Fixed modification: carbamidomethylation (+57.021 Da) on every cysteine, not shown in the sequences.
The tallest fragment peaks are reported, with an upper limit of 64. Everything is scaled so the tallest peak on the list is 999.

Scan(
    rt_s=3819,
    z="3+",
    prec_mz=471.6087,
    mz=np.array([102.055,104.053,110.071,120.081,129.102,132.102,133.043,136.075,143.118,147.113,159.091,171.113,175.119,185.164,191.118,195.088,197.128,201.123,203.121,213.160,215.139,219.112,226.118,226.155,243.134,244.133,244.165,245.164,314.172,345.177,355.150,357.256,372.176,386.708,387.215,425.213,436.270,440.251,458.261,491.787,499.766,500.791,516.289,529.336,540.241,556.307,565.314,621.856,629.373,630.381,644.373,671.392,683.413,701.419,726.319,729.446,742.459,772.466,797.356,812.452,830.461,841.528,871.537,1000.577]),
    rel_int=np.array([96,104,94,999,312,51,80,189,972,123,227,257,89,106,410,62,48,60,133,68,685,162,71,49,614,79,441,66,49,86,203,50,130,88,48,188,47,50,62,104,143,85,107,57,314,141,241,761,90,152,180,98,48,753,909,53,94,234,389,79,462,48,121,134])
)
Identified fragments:
132.102,y1
644.373,y6
772.466,y7
871.537,y8
436.270,y8(2+)
1000.577,y9
500.791,y9(2+)
565.314,y10(2+)
621.856,y11(2+)
671.392,y12(2+)
171.113,b2
491.787,b9(2+)
556.307,y10-18(2+)
143.118,a2
372.176,internal LEE
102.055,E immonium
Peptide call: AVLEEVKGRADLL, 0.50; else AVLEEVKGRADLI, 0.50
Observed mass: 1411.804 Da
Probable second peptide in the scan: MVVDKVILAAQAR, charge 3, m/z 471.95; its peaks: y1 175.119, y5 516.289, y6 629.373, y7 742.459, y8 841.528

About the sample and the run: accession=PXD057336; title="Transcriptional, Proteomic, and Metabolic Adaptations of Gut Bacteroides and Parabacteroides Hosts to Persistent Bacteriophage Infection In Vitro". Enzyme: trypsin. Instrument: Orbitrap Exploris 480, HCD.